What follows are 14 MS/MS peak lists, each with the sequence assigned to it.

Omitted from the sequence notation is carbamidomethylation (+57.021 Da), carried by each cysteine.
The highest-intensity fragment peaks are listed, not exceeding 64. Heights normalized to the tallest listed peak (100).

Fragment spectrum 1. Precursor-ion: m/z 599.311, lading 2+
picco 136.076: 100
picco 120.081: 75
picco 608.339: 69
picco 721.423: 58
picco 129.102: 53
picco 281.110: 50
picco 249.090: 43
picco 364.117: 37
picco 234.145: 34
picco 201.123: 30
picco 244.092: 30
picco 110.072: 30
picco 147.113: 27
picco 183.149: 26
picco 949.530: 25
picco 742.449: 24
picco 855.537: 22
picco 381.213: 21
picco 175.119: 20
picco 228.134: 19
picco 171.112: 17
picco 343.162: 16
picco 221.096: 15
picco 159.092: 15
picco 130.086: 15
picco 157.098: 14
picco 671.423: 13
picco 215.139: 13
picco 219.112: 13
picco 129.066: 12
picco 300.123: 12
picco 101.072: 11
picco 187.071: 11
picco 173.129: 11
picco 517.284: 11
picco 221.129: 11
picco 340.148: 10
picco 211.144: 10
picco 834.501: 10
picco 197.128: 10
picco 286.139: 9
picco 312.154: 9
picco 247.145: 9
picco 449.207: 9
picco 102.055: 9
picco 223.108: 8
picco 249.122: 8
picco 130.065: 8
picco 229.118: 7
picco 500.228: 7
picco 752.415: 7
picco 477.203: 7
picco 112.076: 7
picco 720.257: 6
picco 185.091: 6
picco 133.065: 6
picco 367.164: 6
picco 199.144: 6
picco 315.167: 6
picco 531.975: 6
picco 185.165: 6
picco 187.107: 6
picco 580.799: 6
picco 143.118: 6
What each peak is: 147.11 (y1 +K), 234.15 (y2 +S), 381.21 (y3 +F), 608.34 (y6 +GGL), 721.42 (y7 +I), 834.50 (y8 +I), 949.53 (y9 +D), 249.09 (b2 +M(ox)T), 364.12 (b3 +D), 477.20 (b4 +I), 129.10 (y1-H2O), 130.09 (y1-NH3), 517.28 (y10-NH3++), 185.09 (b2-CH4SO), 221.10 (a2), 449.21 (a4), 228.13 (int IGG), 120.08 (Imm-F)
Suggested sequence: M(ox)TDIIGGLFSK (0.99)

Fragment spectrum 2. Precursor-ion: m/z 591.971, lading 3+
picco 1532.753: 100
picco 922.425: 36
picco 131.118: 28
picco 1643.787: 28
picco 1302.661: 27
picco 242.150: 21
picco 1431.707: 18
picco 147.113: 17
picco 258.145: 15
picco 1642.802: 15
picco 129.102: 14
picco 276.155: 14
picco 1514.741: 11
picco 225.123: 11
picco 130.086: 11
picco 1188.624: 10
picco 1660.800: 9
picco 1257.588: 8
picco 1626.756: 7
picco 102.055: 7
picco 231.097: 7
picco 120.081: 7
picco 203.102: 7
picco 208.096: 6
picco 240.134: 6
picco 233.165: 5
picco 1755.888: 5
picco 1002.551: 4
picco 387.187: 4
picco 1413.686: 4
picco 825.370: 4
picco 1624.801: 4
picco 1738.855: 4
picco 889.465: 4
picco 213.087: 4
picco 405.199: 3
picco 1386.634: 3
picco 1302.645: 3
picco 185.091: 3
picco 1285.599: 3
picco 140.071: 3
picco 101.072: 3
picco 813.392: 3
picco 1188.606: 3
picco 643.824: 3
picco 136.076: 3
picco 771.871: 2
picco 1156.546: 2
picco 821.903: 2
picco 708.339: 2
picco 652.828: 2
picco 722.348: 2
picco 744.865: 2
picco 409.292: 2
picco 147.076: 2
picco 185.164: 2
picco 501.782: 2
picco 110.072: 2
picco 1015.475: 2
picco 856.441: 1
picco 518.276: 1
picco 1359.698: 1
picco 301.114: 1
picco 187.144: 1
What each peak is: 147.11 (y1 +K), 276.16 (y2 +E), 405.20 (y3 +E), 203.10 (y3++), 518.28 (y4 +L), 889.47 (y7 +SRQ), 1002.55 (y8 +L), 501.78 (y8++), 1188.62 (y10 +GE), 1302.66 (y11 +N), 1431.71 (y12 +E), 1532.75 (y13 +T), 1660.80 (y14 +Q), 242.15 (b2 +LQ), 129.10 (y1-H2O), 130.09 (y1-NH3), 258.15 (y2-H2O), 387.19 (y3-H2O), 1413.69 (y12-H2O), 1514.74 (y13-H2O), 1642.80 (y14-H2O), 1643.79 (y14-NH3), 821.90 (y14-H2O++), 225.12 (b2-NH3), 213.09 (int TE-H2O), 231.10 (int TE), 301.11 (int ENG), 101.07 (Imm-Q), 102.06 (Imm-E)
Suggested sequence: LQTENGELSRQLEEK (0.99)

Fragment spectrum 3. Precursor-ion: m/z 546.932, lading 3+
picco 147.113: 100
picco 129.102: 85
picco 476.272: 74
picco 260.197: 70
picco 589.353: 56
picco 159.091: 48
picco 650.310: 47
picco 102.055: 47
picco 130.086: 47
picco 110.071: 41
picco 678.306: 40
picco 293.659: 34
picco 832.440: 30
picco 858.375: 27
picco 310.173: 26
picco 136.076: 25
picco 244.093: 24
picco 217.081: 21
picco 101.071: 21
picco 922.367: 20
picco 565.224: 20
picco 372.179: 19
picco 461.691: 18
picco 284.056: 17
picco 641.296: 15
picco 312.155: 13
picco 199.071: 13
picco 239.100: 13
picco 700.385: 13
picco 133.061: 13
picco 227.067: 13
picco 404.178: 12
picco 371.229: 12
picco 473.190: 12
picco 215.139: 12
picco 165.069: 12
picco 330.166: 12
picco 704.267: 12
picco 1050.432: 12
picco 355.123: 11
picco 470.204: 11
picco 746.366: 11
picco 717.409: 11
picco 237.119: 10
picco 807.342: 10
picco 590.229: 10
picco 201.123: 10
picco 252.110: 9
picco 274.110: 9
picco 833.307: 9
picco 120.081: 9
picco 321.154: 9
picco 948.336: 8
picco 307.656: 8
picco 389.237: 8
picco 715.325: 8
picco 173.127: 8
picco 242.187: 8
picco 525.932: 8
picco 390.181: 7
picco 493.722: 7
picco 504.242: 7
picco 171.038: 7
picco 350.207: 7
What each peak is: 147.11 (y1 +K), 260.20 (y2 +I), 389.24 (y3 +E), 476.27 (y4 +S), 589.35 (y5 +L), 717.41 (y6 +Q), 832.44 (y7 +D), 565.22 (b4), 678.31 (b5 +L), 807.34 (b6 +E), 404.18 (b6++), 922.37 (b7 +D), 461.69 (b7++), 1050.43 (b8 +Q), 129.10 (y1-H2O), 130.09 (y1-NH3), 242.19 (y2-H2O), 371.23 (y3-H2O), 700.39 (y6-NH3), 350.21 (y6-H2O++), 274.11 (b4-H2O++), 858.38 (b7-CH4SO), 650.31 (a5), 173.13 (int LS-CO), 199.07 (int SE-H2O), 201.12 (int LS), 215.14 (int TL), 217.08 (int SE), 244.09 (int DQ), 312.16 (int LSE-H2O), 330.17 (int LSE), 101.07 (Imm-Q), 102.06 (Imm-E)
Suggested sequence: M(ox)CRTLEDQLSEIK (0.99)

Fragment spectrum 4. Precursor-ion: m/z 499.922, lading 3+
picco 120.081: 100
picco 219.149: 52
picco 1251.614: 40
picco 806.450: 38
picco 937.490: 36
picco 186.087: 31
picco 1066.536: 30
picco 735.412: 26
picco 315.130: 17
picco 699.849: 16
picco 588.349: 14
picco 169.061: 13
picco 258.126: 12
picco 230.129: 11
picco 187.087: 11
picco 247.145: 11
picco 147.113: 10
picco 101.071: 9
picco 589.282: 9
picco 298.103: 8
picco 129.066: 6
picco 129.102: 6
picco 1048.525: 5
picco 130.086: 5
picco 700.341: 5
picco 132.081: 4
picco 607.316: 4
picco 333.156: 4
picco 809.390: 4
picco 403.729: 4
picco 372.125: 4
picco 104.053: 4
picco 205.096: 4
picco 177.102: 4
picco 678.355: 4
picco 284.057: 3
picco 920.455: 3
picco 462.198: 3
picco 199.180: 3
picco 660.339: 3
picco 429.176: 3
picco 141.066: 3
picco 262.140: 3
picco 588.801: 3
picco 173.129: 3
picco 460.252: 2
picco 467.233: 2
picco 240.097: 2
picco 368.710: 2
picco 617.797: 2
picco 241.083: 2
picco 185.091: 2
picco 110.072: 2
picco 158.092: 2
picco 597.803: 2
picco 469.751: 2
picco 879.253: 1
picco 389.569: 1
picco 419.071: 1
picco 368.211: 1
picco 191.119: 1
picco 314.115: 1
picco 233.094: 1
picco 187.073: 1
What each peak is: 147.11 (y1 +K), 262.14 (y2 +D), 588.35 (y5 +GRI), 735.41 (y6 +F), 368.21 (y6++), 806.45 (y7 +A), 403.73 (y7++), 937.49 (y8 +M), 1066.54 (y9 +E), 597.80 (y10++ +Q), 1251.61 (y11 +G), 699.85 (y12++ +F), 247.15 (b2 +VF), 129.10 (y1-H2O), 130.09 (y1-NH3), 920.46 (y8-NH3), 460.25 (y8-H2O++), 1048.53 (y9-H2O), 588.80 (y10-H2O++), 589.28 (y10-NH3++), 617.80 (y11-NH3++), 219.15 (a2), 158.09 (int GQ-CO), 177.10 (int FG-CO), 186.09 (int GQ), 205.10 (int FG), 315.13 (int GQE), 333.16 (int FGQ), 462.20 (int FGQE), 101.07 (Imm-Q), 104.05 (Imm-M), 120.08 (Imm-F)
Suggested sequence: VFGQEMAFGRIDK (0.99)

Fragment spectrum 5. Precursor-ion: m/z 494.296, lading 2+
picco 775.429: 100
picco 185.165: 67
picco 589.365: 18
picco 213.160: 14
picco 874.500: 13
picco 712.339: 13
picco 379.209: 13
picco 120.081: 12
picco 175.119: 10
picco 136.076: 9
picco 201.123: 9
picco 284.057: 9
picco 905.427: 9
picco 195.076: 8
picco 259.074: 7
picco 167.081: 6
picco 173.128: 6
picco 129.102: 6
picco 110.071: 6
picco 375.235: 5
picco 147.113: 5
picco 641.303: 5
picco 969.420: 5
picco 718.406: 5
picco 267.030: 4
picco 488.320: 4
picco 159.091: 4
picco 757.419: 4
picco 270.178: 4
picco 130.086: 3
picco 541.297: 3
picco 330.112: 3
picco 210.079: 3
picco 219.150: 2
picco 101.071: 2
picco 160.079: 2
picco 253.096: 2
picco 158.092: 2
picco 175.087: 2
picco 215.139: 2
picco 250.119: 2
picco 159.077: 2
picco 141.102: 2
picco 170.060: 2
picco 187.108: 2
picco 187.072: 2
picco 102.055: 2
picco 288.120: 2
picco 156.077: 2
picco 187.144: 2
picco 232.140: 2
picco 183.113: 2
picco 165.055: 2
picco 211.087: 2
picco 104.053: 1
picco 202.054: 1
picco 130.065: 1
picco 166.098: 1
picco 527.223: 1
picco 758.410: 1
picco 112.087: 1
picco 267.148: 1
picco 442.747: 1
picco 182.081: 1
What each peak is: 175.12 (y1 +R), 375.24 (y3 +SI), 488.32 (y4 +I), 589.37 (y5 +T), 718.41 (y6 +E), 775.43 (y7 +G), 874.50 (y8 +V), 213.16 (b2 +LV), 270.18 (b3 +G), 158.09 (y1-NH3), 757.42 (y7-H2O), 758.41 (y7-NH3), 379.21 (y7-H2O++), 185.17 (a2), 159.08 (int GE-CO), 173.13 (int IS-CO), 183.11 (int IS-H2O), 187.07 (int GE), 187.14 (int TI-CO), 201.12 (int IS), 215.14 (int TI), 288.12 (int GET), 102.06 (Imm-E), 112.09 (Imm-R-NH3)
Suggested sequence: LVGETISIR (0.99)

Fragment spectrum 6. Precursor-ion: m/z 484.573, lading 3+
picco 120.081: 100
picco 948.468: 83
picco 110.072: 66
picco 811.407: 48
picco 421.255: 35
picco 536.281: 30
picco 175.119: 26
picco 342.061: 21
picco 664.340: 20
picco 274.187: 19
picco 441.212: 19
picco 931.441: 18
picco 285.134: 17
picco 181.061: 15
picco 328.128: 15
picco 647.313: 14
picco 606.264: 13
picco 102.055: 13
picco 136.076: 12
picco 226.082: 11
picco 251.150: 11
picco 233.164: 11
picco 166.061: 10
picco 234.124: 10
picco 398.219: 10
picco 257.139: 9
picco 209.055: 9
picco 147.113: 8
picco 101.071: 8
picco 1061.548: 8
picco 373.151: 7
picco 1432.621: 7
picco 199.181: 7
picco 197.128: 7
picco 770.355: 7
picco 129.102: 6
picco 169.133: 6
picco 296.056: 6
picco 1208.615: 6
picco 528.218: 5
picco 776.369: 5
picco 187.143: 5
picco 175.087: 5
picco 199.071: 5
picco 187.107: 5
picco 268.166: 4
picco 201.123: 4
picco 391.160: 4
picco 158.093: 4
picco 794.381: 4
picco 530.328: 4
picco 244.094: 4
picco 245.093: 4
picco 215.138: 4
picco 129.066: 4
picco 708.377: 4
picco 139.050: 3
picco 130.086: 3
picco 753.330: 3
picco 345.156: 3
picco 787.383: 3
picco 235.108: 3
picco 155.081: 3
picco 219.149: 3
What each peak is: 175.12 (y1 +R), 274.19 (y2 +V), 421.26 (y3 +F), 536.28 (y4 +D), 664.34 (y5 +Q), 811.41 (y6 +F), 948.47 (y7 +H), 1061.55 (y8 +I), 1208.62 (y9 +F), 244.09 (b2 +EN), 391.16 (b3 +F), 158.09 (y1-NH3), 647.31 (y5-NH3), 794.38 (y6-NH3), 931.44 (y7-NH3), 226.08 (b2-H2O), 373.15 (b3-H2O), 770.36 (b6-H2O), 102.06 (a1), 251.15 (int IH), 257.14 (int HF-CO), 285.13 (int HF), 398.22 (int FIH), 528.22 (int HFQD), 101.07 (Imm-Q), 110.07 (Imm-H), 120.08 (Imm-F)
Suggested sequence: ENFIHFQDFVR (0.99)

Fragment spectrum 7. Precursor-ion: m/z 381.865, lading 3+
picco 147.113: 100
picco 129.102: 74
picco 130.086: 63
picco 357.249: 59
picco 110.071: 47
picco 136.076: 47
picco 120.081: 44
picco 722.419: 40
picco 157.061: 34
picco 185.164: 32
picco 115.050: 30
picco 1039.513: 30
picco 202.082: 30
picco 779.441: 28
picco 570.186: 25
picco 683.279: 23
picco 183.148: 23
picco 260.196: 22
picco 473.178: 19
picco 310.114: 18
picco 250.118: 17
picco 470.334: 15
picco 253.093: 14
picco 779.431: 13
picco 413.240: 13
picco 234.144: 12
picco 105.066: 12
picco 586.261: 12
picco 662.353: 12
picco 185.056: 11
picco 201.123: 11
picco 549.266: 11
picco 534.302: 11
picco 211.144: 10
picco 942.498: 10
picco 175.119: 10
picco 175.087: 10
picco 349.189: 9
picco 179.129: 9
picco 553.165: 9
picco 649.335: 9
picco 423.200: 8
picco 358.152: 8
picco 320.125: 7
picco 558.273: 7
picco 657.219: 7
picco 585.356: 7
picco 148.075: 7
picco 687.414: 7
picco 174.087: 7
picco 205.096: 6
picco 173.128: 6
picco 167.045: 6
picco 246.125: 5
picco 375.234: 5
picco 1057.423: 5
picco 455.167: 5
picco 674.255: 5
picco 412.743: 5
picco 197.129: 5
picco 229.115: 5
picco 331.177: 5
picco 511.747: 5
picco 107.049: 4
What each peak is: 147.11 (y1 +K), 260.20 (y2 +L), 357.25 (y3 +P), 179.13 (y3++), 470.33 (y4 +I), 585.36 (y5 +D), 722.42 (y6 +H), 779.44 (y7 +G), 942.50 (y8 +Y), 202.08 (b2 +SN), 674.26 (b6), 129.10 (y1-H2O), 130.09 (y1-NH3), 1039.51 (y9-NH3), 185.06 (b2-NH3), 657.22 (b6-NH3), 174.09 (a2), 183.15 (int IP-CO), 211.14 (int IP), 253.09 (int HD), 310.11 (int GHD), 358.15 (int YGH), 423.20 (int GHDI), 473.18 (int YGHD), 110.07 (Imm-H), 136.08 (Imm-Y)
Suggested sequence: SNYGHDIPLK (0.99)

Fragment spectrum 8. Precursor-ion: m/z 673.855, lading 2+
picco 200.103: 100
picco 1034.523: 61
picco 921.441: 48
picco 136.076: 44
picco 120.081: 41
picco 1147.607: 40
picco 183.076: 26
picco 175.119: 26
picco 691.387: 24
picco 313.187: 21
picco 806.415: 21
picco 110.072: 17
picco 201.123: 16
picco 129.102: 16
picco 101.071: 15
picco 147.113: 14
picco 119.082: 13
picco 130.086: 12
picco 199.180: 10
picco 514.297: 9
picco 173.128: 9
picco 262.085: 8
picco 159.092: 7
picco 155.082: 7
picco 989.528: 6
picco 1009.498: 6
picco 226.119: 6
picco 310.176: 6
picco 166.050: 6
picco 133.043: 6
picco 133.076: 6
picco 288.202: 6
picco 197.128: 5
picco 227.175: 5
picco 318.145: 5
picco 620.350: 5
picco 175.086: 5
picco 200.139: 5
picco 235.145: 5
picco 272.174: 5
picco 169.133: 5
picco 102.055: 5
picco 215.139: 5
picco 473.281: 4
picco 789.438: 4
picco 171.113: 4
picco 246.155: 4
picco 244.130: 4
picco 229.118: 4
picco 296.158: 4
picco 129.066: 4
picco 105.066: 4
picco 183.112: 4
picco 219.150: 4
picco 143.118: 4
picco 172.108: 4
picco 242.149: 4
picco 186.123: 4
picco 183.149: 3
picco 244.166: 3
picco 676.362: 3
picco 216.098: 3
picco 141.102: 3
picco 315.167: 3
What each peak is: 175.12 (y1 +R), 246.16 (y2 +A), 473.28 (y4 +NL), 620.35 (y5 +F), 691.39 (y6 +A), 806.42 (y7 +D), 921.44 (y8 +D), 1034.52 (y9 +L), 1147.61 (y10 +I), 200.10 (b2 +AQ), 313.19 (b3 +I), 183.08 (b2-NH3), 296.16 (b3-NH3), 172.11 (a2), 199.18 (int IL-CO), 201.12 (int LD-CO), 227.18 (int IL), 229.12 (int LD), 242.15 (int QI), 101.07 (Imm-Q), 120.08 (Imm-F)
Suggested sequence: AQILDDAFNLAR (0.99)

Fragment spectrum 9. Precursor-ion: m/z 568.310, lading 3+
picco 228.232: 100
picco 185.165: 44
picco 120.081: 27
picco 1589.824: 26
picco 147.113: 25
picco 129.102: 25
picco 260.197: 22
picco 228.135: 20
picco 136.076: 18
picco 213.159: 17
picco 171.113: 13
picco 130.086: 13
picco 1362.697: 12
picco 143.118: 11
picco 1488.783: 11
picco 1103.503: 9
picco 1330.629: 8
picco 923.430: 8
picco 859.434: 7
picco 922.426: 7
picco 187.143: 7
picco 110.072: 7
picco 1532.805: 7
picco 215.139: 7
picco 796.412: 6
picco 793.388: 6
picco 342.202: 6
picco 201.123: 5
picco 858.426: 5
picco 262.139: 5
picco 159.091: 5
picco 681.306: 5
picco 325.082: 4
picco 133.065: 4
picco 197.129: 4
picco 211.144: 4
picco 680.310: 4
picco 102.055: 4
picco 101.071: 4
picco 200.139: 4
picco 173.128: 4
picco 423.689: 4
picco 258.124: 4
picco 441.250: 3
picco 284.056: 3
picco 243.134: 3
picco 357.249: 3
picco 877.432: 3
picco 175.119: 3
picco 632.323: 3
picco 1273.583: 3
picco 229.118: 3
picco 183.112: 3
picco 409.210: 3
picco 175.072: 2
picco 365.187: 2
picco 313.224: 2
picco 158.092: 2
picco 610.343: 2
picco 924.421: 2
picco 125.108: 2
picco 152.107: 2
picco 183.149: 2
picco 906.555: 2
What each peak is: 147.11 (y1 +K), 260.20 (y2 +L), 632.32 (y10++), 1362.70 (y11 +V), 1532.81 (y13 +GL), 1589.82 (y14 +G), 171.11 (b2 +LG), 228.14 (b3 +G), 129.10 (y1-H2O), 130.09 (y1-NH3), 143.12 (a2), 200.14 (a3), 342.20 (int LVE), 102.06 (Imm-E), 120.08 (Imm-F)
Suggested sequence: LGGLVENNERVFDLK (0.99)

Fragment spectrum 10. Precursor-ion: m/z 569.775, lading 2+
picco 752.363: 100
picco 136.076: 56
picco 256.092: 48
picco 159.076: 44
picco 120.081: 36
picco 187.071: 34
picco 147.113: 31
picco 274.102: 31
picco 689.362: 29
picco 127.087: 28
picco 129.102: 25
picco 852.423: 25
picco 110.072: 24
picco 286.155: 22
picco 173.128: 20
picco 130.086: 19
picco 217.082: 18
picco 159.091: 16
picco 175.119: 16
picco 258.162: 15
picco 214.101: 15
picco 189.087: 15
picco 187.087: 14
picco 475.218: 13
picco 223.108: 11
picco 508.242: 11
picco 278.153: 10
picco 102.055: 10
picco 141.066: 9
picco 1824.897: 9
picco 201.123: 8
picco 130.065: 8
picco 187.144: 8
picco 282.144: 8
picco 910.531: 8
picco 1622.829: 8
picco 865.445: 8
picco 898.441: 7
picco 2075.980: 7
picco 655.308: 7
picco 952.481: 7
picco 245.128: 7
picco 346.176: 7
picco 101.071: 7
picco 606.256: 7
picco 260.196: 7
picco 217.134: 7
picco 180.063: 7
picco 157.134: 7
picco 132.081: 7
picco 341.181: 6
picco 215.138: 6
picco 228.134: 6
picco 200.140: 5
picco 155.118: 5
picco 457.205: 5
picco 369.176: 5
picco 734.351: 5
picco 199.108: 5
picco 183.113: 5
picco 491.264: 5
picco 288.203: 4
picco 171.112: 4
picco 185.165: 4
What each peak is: 147.11 (y1 +K), 278.15 (y2 +M), 508.24 (y4 +TE), 655.31 (y5 +F), 752.36 (y6 +P), 865.45 (y7 +L), 952.48 (y8 +S), 187.07 (b2 +DA), 274.10 (b3 +S), 129.10 (y1-H2O), 130.09 (y1-NH3), 734.35 (y6-H2O), 256.09 (b3-H2O), 369.18 (b4-H2O), 159.08 (a2), 173.13 (int SL-CO), 183.11 (int SL-H2O), 201.12 (int SL), 217.13 (int PF-CO), 245.13 (int PF), 346.18 (int PFT), 475.22 (int PFTE), 606.26 (int PFTEM), 102.06 (Imm-E), 120.08 (Imm-F)
Suggested sequence: DASLPFTEMK (0.99)

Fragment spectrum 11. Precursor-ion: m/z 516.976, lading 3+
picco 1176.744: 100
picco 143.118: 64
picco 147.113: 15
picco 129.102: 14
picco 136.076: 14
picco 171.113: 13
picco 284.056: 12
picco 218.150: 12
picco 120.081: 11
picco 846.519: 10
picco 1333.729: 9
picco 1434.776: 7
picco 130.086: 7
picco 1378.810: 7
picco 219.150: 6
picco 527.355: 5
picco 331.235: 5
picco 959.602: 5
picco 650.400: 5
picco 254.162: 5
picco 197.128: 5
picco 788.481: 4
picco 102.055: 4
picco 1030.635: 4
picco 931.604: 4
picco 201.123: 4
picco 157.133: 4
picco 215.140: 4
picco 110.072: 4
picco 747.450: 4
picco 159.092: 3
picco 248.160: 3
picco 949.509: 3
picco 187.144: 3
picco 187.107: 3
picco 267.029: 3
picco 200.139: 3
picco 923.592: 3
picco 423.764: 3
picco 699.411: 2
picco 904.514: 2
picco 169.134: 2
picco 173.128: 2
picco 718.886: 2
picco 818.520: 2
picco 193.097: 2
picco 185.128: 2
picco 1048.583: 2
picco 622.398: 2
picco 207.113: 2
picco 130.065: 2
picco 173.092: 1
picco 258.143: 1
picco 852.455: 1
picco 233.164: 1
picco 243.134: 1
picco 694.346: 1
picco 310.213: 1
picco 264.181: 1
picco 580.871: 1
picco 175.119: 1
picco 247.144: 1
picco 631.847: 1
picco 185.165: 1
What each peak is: 147.11 (y1 +K), 218.15 (y2 +A), 331.24 (y3 +I), 527.36 (y5 +PV), 264.18 (y5++), 923.59 (y9), 1176.74 (y11 +PR), 1378.81 (y13 +SD), 171.11 (b2 +GI), 258.14 (b3 +S), 129.10 (y1-H2O), 130.09 (y1-NH3), 200.14 (y2-H2O), 201.12 (y2-NH3), 143.12 (a2), 157.13 (int IA-CO), 169.13 (int VP-CO), 185.13 (int IA), 187.11 (int SV), 197.13 (int VP), 254.16 (int PR), 310.21 (int PVI), 650.40 (int PRPLSV)
Suggested sequence: GISDPRPLSVPVIAK (0.99)

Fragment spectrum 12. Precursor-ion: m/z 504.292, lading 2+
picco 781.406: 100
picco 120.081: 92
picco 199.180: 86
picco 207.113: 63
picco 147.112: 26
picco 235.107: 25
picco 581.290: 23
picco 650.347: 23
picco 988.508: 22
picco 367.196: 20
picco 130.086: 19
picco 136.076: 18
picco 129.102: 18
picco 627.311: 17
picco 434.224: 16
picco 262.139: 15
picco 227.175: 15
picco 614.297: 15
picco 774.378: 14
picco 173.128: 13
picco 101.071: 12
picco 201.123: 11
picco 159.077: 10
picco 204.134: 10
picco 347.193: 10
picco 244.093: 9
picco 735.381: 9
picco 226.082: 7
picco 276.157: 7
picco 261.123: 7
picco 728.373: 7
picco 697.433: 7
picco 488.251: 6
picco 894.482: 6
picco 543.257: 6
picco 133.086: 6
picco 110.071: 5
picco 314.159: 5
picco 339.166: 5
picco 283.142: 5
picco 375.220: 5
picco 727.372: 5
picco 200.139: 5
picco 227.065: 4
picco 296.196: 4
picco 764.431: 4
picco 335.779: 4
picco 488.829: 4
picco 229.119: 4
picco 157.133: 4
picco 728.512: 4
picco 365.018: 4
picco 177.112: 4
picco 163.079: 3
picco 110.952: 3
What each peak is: 147.11 (y1 +K), 276.16 (y2 +E), 347.19 (y3 +A), 434.22 (y4 +S), 581.29 (y5 +F), 781.41 (y7 +SI), 894.48 (y8 +I), 227.18 (b2 +II), 129.10 (y1-H2O), 130.09 (y1-NH3), 296.20 (b3-H2O), 199.18 (a2), 159.08 (int SA), 173.13 (int IS-CO), 201.12 (int IS), 207.11 (int FS-CO), 235.11 (int FS), 120.08 (Imm-F)
Suggested sequence: IISIFSAEK (0.99)

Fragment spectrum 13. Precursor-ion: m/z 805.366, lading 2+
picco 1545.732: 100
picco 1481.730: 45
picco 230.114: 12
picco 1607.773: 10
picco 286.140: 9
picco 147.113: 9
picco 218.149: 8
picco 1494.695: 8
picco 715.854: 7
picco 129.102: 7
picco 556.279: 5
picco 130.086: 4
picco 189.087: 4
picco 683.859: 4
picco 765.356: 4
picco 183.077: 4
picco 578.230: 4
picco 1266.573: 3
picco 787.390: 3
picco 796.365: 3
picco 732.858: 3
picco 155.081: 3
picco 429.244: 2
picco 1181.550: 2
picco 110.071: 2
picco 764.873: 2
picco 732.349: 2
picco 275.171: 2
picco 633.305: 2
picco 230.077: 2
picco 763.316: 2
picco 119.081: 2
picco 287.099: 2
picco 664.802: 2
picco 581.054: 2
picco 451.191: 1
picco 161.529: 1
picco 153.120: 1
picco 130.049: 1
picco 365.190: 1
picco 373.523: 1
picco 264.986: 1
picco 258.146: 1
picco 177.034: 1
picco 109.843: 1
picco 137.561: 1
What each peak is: 147.11 (y1 +K), 218.15 (y2 +A), 365.19 (y3 +M(ox)), 1494.70 (y13), 230.08 (b2 +DN), 287.10 (b3 +G), 556.28 (b5 +IR), 129.10 (y1-H2O), 130.09 (y1-NH3), 429.24 (y4-CH4SO), 1181.55 (b11-CH4SO), 796.37 (precursor-H2O++)
Suggested sequence: DNGIRPSTM(ox)EQM(ox)AK (0.90)

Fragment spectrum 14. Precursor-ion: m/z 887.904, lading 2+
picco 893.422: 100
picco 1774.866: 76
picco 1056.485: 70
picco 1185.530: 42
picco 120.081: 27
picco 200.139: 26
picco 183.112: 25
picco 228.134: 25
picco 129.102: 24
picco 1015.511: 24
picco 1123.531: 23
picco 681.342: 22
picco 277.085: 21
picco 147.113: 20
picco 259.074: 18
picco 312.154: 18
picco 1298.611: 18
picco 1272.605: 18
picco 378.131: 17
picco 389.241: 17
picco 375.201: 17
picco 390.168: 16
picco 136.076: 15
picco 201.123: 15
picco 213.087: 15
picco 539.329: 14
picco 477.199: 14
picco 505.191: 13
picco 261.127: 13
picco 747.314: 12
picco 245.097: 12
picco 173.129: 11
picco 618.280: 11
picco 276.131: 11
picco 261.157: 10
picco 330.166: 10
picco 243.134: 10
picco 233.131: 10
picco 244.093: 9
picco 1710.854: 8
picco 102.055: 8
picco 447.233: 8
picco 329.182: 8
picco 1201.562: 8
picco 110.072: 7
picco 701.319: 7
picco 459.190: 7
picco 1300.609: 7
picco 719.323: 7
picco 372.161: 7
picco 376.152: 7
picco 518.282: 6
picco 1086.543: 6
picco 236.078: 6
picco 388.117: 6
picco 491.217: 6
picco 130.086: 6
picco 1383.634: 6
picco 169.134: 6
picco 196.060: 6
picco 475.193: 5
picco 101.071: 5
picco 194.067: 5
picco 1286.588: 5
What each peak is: 147.11 (y1 +K), 389.24 (y3 +LE), 518.28 (y4 +E), 681.34 (y5 +Y), 893.42 (y7 +PD), 1056.49 (y8 +Y), 1185.53 (y9 +E), 1298.61 (y10 +L), 201.12 (b2 +VT), 330.17 (b3 +E), 477.20 (b4 +M(ox)), 719.32 (b6 +LE), 129.10 (y1-H2O), 130.09 (y1-NH3), 183.11 (b2-H2O), 312.15 (b3-H2O), 459.19 (b4-H2O), 701.32 (b6-H2O), 173.13 (a2), 213.09 (int PD), 233.13 (int M(ox)L-CO), 243.13 (int LE), 259.07 (int EM(ox)-H2O), 261.13 (int M(ox)L), 277.09 (int EM(ox)), 372.16 (int EM(ox)L-H2O), 376.15 (int YPD), 378.13 (int TEM(ox)), 390.17 (int EM(ox)L), 491.22 (int TEM(ox)L), 505.19 (int EYPD), 618.28 (int PDYEL), 747.31 (int PDYELE), 102.06 (Imm-E), 136.08 (Imm-Y)
Suggested sequence: VTEM(ox)LEYPDYELEK (0.99)

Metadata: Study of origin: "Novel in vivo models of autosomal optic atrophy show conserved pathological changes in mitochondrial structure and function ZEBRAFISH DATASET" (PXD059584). Species: Danio rerio. Digestion of the proteins employed trypsin. The mass spectrometer was Q Exactive. These are deconvoluted peaks, so an ion of higher charge, the precursor included, can appear at its 1+ m/z.